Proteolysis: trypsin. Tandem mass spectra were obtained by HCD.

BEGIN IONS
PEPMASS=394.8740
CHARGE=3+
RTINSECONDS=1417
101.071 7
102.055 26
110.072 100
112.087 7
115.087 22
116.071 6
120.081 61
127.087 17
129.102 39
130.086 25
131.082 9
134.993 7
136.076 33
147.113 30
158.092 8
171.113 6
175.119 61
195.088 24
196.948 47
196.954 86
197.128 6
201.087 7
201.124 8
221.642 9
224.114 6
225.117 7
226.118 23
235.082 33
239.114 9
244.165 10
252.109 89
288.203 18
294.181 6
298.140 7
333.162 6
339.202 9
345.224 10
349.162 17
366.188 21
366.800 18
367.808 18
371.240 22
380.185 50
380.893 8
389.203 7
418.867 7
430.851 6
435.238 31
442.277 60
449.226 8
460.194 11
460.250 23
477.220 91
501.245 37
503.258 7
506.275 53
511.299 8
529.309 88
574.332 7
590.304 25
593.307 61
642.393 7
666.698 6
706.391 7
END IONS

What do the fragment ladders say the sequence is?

Precursor (3+) at m/z 394.8740: neutral mass 1181.600 Da.

y ladder from the C-terminus, baseline water + proton = 19.018:
y1 175.119: +156.101 = R
y2 288.203: +113.084 = L/I
y3 435.238: +147.035 = M(+15.99)
y4 506.275: +71.037 = A
y5 593.307: +87.032 = S
y6 706.391: +113.084 = L/I
How far from the last y ion to MH+? 476.22 = a stretch of undetermined residues

Reading the b ions from the N-terminus, with a proton (1.007) as the start:
b2 252.109: +251.102 = tentatively H + N, order unknown
b3 349.162: +97.053 = P
b4 477.220: +128.058 = Q
b5 590.304: +113.084 = L/I

From these steps alone: <gap 251.102>PQLSAM(ox)LR. Mass does not tell L from I, so L stands for either.

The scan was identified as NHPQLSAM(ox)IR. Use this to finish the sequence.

NH accounts for the 251.102 gap (calc. 251.102).
Whole peptide: calculated 1181.598 Da, measured 1181.600.

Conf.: secure, 99%
Explained peaks: 175.119 is y1 | 288.203 is y2 | 435.238 is y3 | 506.275 is y4 | 593.307 is y5 | 706.391 is y6 | 252.109 is b2 | 349.162 is b3 | 477.220 is b4 | 239.114 is b4²⁺ | 590.304 is b5 | 158.092 is y1-NH3 | 371.240 is y3-CH4SO | 442.277 is y4-CH4SO | 529.309 is y5-CH4SO | 642.393 is y6-CH4SO | 235.082 is b2-NH3 | 460.194 is b4-NH3 | 224.114 is a2 | 449.226 is a4 | 339.202 is internal PQL | 101.071 is immonium Q | 110.072 is immonium H | 112.087 is immonium R-NH3